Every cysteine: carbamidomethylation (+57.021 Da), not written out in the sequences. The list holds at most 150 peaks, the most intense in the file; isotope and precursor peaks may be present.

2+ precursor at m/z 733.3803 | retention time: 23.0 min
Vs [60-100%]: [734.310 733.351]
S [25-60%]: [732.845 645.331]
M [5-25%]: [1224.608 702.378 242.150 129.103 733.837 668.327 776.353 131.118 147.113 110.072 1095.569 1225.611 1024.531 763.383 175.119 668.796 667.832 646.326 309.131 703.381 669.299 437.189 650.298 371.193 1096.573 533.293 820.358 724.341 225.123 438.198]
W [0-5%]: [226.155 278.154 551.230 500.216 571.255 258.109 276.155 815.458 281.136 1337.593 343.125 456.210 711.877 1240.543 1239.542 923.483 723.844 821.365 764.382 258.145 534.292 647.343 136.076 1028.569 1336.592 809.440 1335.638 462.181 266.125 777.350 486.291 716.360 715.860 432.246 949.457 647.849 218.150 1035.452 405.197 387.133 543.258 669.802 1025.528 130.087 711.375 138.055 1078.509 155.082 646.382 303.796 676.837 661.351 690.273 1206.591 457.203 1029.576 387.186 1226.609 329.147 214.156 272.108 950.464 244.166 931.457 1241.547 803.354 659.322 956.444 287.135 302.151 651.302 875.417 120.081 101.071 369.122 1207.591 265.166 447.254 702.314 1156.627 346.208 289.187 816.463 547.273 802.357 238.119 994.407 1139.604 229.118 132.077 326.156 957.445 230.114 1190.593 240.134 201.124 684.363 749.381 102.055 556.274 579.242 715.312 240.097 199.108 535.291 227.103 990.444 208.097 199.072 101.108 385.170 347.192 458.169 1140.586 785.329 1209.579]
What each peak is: y1 +K (147.113) | y2 +E (276.155) | y3 +E (405.197) | y4 +K (533.293) | y5 +L (646.382) | y6 +Y (809.440) | y7 +N (923.483) | y8 +T (1024.531) | y9 +A (1095.569) | y10 +E (1224.608) | y11(2+) +Q (676.837) | b2 +IQ (242.150) | b3 +E (371.193) | y1-H2O (129.103) | y1-NH3 (130.087) | y2-H2O (258.145) | y3-H2O (387.186) | y10-H2O (1206.591) | y11-NH3 (1335.638) | y11-H2O(2+) (667.832) | y11-NH3(2+) (668.327) | b2-NH3 (225.123) | b7-NH3 (803.354) | a2 (214.156) | int(ATN) (287.135) | int(QEA) (329.147) | int(YLKE) (534.292) | immonium Q (101.071) | immonium K (101.108) | immonium E (102.055) | immonium Y (136.076) | int(YLKE)+i (535.291) | y8+i (1025.528) | y9+i (1096.573) | y10-H2O+i (1207.591) | y10+i (1225.611) | y10+2i (1226.609)
Match: IQEATNYLKEEK
Confidence: high
Modifications: none
Chemical formula: C64H104N16O23
Precursor error: +0.0 ppm
Matched intensity: 25%
Backbone bonds with an ion: 11 of 11
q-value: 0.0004
Observed mass: 1464.746 Da

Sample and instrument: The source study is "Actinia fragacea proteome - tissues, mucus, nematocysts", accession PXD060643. organism=Actinia fragacea. Sample conditions: extract: SDT buffer protein extract, trypsin digest. Proteins were digested with trypsin. For these measurements the instrument was Q Exactive HF and fragmentation was done by HCD.